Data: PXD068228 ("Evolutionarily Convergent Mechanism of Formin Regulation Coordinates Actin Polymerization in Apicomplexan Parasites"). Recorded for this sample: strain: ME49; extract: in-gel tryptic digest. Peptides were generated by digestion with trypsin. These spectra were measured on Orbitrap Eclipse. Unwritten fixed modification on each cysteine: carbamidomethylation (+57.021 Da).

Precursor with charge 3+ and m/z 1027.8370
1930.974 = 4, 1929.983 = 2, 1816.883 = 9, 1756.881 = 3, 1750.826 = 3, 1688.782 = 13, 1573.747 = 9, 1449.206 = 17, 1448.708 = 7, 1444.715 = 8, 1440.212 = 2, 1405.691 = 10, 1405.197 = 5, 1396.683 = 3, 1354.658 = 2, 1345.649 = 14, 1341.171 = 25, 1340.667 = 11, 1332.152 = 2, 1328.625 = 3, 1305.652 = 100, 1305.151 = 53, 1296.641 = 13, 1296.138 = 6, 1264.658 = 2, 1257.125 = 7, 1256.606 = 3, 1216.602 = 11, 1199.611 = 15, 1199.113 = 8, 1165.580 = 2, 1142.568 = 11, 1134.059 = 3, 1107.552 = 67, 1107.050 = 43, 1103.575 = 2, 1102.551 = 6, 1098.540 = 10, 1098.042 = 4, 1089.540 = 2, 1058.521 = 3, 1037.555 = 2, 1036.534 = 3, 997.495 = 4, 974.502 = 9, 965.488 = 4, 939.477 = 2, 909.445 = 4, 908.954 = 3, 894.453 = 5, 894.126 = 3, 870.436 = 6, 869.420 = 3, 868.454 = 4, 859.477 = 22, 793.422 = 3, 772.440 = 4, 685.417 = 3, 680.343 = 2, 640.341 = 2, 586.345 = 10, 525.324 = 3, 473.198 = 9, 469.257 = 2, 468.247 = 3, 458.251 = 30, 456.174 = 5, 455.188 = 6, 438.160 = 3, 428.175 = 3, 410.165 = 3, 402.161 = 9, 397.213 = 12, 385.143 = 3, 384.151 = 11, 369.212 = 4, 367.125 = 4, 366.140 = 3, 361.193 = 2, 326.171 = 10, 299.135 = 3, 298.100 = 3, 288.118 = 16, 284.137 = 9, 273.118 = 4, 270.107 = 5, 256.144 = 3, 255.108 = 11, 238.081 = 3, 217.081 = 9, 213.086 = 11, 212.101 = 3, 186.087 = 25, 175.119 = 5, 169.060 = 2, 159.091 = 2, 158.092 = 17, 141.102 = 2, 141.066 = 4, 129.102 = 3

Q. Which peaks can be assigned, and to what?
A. y1 +R = 175.119, y2 +W = 361.193, y3 +P = 458.251, y4 +K = 586.345, y5 +V = 685.417, y6 +S = 772.440, y7 +S = 859.477, y8 +D = 974.502, y9 +Q = 1102.551, y10 +N = 1216.602, y11 +E = 1345.649, y12 +V = 1444.715, y13 +E = 1573.747, y14 +D = 1688.782, y15 +K = 1816.883, y15^2 = 908.954, y16 +L = 1929.983, y16^2 = 965.488, y17^2 +W = 1058.521, y18^2 +P = 1107.050, y19^2 +A = 1142.568, y20^2 +L = 1199.113, y22^2 +PD = 1305.151, y23^2 +A = 1340.667, y24^2 +E = 1405.197, y25^2 +S = 1448.708, b2 +NA = 186.087, b3 +S = 273.118, b4 +E = 402.161, b5 +A = 473.198, y11-NH3 = 1328.625, y18-H2O^2 = 1098.042, y18-NH3^2 = 1098.540, y19-NH3^2 = 1134.059, y22-H2O^2 = 1296.138, y22-NH3^2 = 1296.641, y23-NH3^2 = 1332.152, y24-NH3^2 = 1396.683, b2-NH3 = 169.060, b3-H2O = 255.108, b4-H2O = 384.151, b5-H2O = 455.188, b5-NH3 = 456.174, a2 = 158.092, int PD = 213.086, int SE = 217.081, int PW-CO = 256.144, int ASE-H2O = 270.107, int PW = 284.137, int ASE = 288.118, int PDL = 326.171, int PWLKD = 640.341, int PDLAPW = 680.343, W immonium = 159.091, y18^2 M+1 = 1107.552, y20^2 M+1 = 1199.611, y22^2 M+1 = 1305.652, y23^2 M+1 = 1341.171, y24^2 M+1 = 1405.691, y25^2 M+1 = 1449.206, y16 M+1 = 1930.974

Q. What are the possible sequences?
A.
1) NASEAPDLAPWLKDEVENQDSSVKPWR	almost certain, 99%

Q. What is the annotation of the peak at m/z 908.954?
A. Ion: y15^2. m/z: 908.954. Corresponds to the last 15 residues (KDEVENQDSSVKPWR), charge 2+.